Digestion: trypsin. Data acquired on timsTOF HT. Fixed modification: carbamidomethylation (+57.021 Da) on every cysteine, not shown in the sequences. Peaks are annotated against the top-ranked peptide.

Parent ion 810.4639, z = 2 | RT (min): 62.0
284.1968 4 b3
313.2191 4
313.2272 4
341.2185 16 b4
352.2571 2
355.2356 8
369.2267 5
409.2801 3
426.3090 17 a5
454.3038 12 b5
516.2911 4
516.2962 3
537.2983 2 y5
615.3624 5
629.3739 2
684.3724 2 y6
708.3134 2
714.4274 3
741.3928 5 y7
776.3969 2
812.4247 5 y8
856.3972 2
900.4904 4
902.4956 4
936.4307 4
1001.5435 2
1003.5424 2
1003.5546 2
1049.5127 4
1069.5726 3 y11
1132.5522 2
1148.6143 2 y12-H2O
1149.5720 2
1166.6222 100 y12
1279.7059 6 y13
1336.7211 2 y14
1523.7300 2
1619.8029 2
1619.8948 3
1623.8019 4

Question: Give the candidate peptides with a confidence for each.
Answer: LAVGIPGSIAGFFATAK
Probability correct: 0.99

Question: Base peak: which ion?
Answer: Identity of m/z 1166.6222: y12 - the last 12 residues (PGSIAGFFATAK), charge 1+.

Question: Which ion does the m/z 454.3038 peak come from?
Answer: m/z 454.3038 is b5: the first 5 residues (LAVGI), charge 1+.